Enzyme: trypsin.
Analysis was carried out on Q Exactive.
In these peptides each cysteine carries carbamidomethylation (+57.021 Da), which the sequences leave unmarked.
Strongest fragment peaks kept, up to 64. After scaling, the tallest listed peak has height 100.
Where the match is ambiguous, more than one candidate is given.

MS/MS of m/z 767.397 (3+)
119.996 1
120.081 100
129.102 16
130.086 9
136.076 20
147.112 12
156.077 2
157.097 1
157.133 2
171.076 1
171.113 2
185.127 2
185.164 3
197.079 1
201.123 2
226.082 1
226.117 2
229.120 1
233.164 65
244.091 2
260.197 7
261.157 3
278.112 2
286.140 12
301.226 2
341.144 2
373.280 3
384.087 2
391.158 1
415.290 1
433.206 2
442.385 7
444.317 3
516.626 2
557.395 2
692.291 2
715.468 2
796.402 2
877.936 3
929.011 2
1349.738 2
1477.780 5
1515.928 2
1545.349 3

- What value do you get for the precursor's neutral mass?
  By the relation M = (m/z − 1.00728) × 3, M is 2299.169 Da.

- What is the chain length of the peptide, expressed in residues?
  It contains 20 residues.

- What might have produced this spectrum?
  FIGDLYNEFQDDKSALALLK
Reliability: 99%
Not ruled out: none

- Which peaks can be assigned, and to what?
  120.081 -> imm F, 129.102 -> y1-H2O, 130.086 -> y1-NH3, 136.076 -> imm Y, 147.112 -> y1, 157.133 -> internal AL-CO, 171.113 -> internal IG, 185.127 -> internal AL, 201.123 -> internal DL-CO, 226.082 -> internal NE-H2O, 229.120 -> internal DL, 233.164 -> a2, 244.091 -> internal NE, 260.197 -> y2, 261.157 -> b2, 278.112 -> internal YN, 286.140 -> internal IGD, 373.280 -> y3, 391.158 -> internal NEF, 433.206 -> b4, 444.317 -> y4, 557.395 -> y5, 715.468 -> y7, 877.936 -> y15^2+, 1477.780 -> y13

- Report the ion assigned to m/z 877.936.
  m/z 877.936 is labelled y15^2+, which refers to the last 15 residues (YNEFQDDKSALALLK), charge 2+.

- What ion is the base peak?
  The annotation at m/z 120.081 is imm F, which stands for the immonium ion of phenylalanine.